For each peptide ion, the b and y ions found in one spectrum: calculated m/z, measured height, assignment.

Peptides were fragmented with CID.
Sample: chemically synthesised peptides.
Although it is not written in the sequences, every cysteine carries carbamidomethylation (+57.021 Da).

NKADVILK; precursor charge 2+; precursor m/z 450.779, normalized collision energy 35
	[147.113:58] y1
	[243.145:115] b2
	[260.197:77] y2
	[314.182:77] b3
	[373.281:38] y3
	[393.758:327] y7²⁺
	[429.209:154] b4
	[472.349:173] y4
	[528.278:58] b5
	[587.376:192] y5
	[641.362:96] b6
	[658.413:1000] y6
	[754.446:154] b7

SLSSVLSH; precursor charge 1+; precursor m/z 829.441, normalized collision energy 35
	[243.109:292] y2
	[288.155:56] b3
	[356.193:1000] y3
	[375.187:83] b4
	[455.261:361] y4
	[474.256:319] b5
	[542.293:458] y5
	[587.340:319] b6
	[629.325:889] y6
	[674.372:431] b7
	[742.409:28] y7

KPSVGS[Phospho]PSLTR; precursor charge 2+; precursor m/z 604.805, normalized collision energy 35
	[175.119:50] y1
	[226.155:1000] b2
	[235.142:70] b5²⁺
	[276.167:140] y2
	[287.171:40] y5²⁺
	[313.187:100] b3
	[367.168:70] b7²⁺
	[370.671:40] y6²⁺
	[389.251:410] y3
	[399.181:40] y7²⁺
	[410.684:50] b8²⁺
	[412.255:170] b4
	[448.716:140] y8²⁺
	[467.226:100] b9²⁺
	[469.277:140] b5
	[476.283:130] y4
	[492.232:440] y9²⁺
	[517.750:140] b10²⁺
	[540.758:950] y10²⁺
	[573.336:570] y5
	[636.275:20] b6
	[733.328:20] b7
	[740.334:60] y6
	[797.355:300] y7
	[820.360:80] b8
	[896.424:180] y8
	[933.444:110] b9
	[983.456:990] y9
	[1034.492:70] b10
	[1080.509:160] y10

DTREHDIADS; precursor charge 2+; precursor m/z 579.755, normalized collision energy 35
	[221.077:20] y2
	[292.114:30] y3
	[320.146:20] b5²⁺
	[373.183:10] b3
	[377.659:220] b6²⁺
	[405.198:40] y4
	[434.201:350] b7²⁺
	[469.720:510] b8²⁺
	[471.717:30] y8²⁺
	[502.226:40] b4
	[520.225:30] y5
	[522.241:330] y9²⁺
	[527.233:1000] b9²⁺
	[639.284:130] b5
	[657.284:40] y6
	[754.311:180] b6
	[786.326:20] y7
	[867.396:160] b7
	[938.433:40] b8

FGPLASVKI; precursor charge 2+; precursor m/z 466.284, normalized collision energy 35
	[205.097:60] b2
	[260.197:80] y2
	[302.150:20] b3
	[315.713:20] y6²⁺
	[359.265:30] y3
	[364.239:1000] y7²⁺
	[392.750:40] y8²⁺
	[400.737:110] b8²⁺
	[415.234:80] b4
	[446.297:160] y4
	[486.271:160] b5
	[517.334:150] y5
	[573.303:30] b6
	[630.419:30] y6
	[672.372:90] b7
	[727.471:140] y7
	[784.493:60] y8
	[800.466:130] b8

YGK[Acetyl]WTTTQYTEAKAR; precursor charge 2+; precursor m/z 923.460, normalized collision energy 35
	[374.251:50] y3
	[391.198:470] b3
	[445.288:150] y4
	[574.331:100] y5
	[577.277:140] b4
	[635.325:20] y11²⁺
	[675.378:230] y6
	[678.325:80] b5
	[728.365:140] y12²⁺
	[779.372:50] b6
	[813.418:250] y13²⁺
	[838.442:440] y7
	[841.928:180] y14²⁺
	[880.420:20] b7
	[966.500:310] y8
	[1008.479:40] b8
	[1067.548:490] y9
	[1168.596:640] y10
	[1171.542:50] b9
	[1269.643:1000] y11
	[1272.589:30] b10
	[1401.632:30] b11
	[1455.723:480] y12
	[1472.669:30] b12
	[1600.764:30] b13
	[1671.801:50] b14

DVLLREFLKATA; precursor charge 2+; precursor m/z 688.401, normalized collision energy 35
	[215.103:30] b2
	[262.140:10] y3
	[328.187:40] b3
	[390.235:130] y4
	[468.269:20] y8²⁺
	[493.787:30] b8²⁺
	[503.319:50] y5
	[524.811:20] y9²⁺
	[557.835:80] b9²⁺
	[581.353:150] y10²⁺
	[593.353:840] b10²⁺
	[597.372:90] b5
	[630.887:320] y11²⁺
	[643.877:750] b11²⁺
	[650.387:100] y6
	[726.414:100] b6
	[779.430:30] y7
	[873.483:210] b7
	[935.531:60] y8
	[986.567:1000] b8
	[1048.615:40] y9
	[1114.662:290] b9
	[1161.699:20] y10
	[1185.699:50] b10

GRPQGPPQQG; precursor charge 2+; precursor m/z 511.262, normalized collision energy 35
	[204.098:50] y2
	[214.130:140] b2
	[409.717:90] b8²⁺
	[429.209:30] y4
	[439.241:150] b4
	[473.746:1000] b9²⁺
	[496.263:130] b5
	[526.262:100] y5
	[583.283:120] y6
	[593.315:40] b6
	[690.368:20] b7
	[808.395:350] y8
	[818.427:230] b8